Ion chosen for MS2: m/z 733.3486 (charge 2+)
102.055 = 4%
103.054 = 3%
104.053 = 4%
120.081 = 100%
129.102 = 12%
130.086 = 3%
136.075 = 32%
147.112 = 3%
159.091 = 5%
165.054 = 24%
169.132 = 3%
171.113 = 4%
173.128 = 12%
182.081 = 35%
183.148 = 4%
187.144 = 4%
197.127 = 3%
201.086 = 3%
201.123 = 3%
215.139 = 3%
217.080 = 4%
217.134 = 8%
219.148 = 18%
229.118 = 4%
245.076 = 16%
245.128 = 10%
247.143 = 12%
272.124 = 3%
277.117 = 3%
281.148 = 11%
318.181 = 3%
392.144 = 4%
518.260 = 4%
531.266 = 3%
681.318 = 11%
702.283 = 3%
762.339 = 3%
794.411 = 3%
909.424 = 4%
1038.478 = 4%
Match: FVAEAYLDEFVY - 99%
Mass error: +0.9 ppm
Intensity explained: 72%
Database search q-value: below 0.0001
Organism: Saccharomyces cerevisiae
Order not fixed by the main ion series: F1-V2, E4-A5
Peak labels: immonium F = 120.081; y1 = 182.081; immonium Y = 136.075; a2 = 219.148; internal DE = 245.076; b2 = 247.143; b6 = 681.318; y2 = 281.148; internal DEF = 392.144; immonium E = 102.055; b5 = 518.260; internal DE-CO = 217.080; b8 = 909.424; b9 = 1038.478; internal VA = 171.113; internal LD = 229.118; internal LD-CO = 201.123; internal AEA = 272.124; b3 = 318.181; b7 = 794.411; internal EF = 277.117; internal AE = 201.086

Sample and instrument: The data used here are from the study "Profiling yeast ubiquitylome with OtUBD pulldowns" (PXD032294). Organism of origin: Saccharomyces cerevisiae. Sample details: material: whole cell lysate, affinity pulldown eluate; medium: YPD; time: mid-exponential phase. Enzymatic digestion was performed using trypsin. Instrument for these spectra: Q Exactive.